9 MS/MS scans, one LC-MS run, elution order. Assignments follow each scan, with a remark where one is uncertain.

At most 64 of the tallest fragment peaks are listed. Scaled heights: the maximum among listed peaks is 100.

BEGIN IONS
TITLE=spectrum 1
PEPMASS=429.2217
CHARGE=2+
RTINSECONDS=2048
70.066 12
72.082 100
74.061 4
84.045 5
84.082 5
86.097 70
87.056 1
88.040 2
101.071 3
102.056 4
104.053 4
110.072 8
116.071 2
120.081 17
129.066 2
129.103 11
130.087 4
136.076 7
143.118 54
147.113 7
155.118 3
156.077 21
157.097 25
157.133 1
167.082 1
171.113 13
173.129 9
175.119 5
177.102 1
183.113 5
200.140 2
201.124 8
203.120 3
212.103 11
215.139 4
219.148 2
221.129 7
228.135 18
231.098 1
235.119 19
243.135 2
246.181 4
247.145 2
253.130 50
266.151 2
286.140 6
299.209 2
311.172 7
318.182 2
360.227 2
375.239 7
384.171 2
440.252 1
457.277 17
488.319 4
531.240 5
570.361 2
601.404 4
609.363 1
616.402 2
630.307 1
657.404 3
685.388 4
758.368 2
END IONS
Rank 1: no reliable match

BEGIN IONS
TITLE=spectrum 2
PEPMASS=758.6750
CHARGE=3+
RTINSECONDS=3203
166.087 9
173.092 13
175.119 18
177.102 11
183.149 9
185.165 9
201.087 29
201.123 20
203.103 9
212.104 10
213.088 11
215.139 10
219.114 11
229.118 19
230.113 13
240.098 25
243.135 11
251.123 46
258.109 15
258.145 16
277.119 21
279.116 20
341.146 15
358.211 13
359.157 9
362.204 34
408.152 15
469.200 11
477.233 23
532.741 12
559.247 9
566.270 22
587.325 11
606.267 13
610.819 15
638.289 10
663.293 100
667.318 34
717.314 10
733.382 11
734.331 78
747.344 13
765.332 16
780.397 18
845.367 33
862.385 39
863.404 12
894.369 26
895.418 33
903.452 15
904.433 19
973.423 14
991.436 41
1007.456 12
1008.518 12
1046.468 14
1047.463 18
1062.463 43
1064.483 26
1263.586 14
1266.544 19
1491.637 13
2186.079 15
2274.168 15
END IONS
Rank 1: unassigned

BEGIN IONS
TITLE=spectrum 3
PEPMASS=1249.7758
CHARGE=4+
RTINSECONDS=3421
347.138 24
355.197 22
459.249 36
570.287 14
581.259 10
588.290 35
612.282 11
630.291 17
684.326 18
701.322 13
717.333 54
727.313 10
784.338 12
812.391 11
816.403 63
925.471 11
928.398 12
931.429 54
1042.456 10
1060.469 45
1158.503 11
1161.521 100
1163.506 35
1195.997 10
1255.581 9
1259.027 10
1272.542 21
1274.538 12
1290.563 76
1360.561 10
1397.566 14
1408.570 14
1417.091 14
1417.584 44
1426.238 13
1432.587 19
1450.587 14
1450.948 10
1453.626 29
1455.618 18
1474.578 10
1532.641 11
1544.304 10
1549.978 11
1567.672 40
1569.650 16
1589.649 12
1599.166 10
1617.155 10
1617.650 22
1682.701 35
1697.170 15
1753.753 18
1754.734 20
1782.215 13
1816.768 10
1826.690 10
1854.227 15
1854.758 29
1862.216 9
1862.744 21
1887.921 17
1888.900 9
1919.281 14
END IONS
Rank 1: unassigned

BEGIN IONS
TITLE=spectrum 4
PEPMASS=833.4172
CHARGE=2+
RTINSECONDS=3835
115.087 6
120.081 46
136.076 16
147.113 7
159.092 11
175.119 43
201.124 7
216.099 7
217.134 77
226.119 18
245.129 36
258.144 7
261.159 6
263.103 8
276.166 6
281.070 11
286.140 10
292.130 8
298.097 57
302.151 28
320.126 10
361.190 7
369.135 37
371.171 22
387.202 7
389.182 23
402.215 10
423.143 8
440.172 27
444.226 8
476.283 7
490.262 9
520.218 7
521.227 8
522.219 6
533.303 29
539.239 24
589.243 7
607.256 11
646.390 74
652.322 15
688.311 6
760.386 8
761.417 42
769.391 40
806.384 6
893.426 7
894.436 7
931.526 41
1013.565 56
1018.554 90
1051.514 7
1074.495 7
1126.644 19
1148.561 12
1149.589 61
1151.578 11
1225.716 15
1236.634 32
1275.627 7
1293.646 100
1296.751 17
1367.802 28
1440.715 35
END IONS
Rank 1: not identified

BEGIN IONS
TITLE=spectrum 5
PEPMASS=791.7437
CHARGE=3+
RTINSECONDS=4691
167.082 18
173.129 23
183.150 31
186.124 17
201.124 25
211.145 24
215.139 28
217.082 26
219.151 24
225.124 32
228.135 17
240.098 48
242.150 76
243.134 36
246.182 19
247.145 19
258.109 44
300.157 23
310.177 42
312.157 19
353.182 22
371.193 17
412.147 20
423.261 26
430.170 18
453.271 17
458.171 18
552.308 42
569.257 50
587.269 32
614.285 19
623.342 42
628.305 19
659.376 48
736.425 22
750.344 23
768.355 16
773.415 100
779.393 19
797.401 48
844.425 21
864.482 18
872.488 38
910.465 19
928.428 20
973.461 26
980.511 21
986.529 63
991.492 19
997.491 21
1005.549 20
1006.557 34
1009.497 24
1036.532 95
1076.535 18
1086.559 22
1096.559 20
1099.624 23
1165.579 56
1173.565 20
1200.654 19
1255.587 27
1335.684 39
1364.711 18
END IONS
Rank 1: unidentified
A peptide near this m/z would explain some peaks: EQIDTPILEGLEGDQLAELYK [z=3] - b2 at 258.109, y2 at 310.177, b3 at 371.193, y3 at 423.261, b5 at 587.269, y5 at 623.342, y6 at 736.425, b7 at 797.401, y7 at 864.482, y9 at 1036.532, b10 at 1096.559, y10 at 1165.579, y12 at 1335.684

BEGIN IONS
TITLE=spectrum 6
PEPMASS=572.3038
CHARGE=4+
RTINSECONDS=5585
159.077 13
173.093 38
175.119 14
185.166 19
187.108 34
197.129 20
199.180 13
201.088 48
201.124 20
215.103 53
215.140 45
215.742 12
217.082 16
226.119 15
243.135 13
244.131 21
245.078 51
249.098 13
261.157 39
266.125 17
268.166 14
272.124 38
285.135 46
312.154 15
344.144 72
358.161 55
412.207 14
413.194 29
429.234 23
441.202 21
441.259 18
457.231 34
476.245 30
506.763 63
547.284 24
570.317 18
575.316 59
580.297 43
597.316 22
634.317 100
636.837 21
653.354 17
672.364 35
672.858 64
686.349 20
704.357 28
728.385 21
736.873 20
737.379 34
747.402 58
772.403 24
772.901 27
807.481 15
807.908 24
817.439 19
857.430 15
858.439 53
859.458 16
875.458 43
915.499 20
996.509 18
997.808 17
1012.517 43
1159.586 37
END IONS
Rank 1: unidentified

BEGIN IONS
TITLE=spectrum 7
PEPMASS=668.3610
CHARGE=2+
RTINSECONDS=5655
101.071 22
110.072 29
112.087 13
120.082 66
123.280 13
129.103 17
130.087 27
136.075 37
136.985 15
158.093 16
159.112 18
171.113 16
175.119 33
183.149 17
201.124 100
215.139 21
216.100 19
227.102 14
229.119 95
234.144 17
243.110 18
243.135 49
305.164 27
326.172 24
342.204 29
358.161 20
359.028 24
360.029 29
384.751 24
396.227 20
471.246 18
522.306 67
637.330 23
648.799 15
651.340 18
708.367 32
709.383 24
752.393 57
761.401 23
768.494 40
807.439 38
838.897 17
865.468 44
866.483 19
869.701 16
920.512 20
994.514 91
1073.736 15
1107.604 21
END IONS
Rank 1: VELIEYQSNIK
Assignment confidence: weak, 40%
Ions assigned: y6 at 752.393, y8 at 994.514, y9 at 1107.604, b2 at 229.119, b3 at 342.204, y1-18 at 129.103, y1-17 at 130.087, a2 at 201.124, Imm-Q at 101.071, Imm-Y at 136.075

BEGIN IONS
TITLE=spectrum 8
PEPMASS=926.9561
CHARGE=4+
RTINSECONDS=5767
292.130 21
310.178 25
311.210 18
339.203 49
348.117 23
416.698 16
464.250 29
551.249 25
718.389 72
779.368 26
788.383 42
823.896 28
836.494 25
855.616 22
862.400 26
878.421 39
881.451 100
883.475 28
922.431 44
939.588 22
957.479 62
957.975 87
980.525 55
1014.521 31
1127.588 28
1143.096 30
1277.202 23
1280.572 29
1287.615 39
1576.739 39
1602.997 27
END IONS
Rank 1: unassigned

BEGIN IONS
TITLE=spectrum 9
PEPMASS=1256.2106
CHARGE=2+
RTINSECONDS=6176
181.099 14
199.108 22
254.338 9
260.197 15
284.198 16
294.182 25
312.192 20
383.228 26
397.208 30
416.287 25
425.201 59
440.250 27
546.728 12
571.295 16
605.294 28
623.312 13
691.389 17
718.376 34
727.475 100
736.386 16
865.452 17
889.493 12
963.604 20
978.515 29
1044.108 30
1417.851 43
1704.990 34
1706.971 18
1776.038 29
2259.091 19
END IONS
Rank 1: no confident match

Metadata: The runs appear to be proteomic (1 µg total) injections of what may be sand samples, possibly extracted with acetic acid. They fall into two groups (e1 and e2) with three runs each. Apparently 1 µg total protein injected on a Q Exactive with a 12 cm column at room temperature; acetic acid may have been used in extraction. Proteins were digested with trypsin. Fragmentation was carried out by HCD.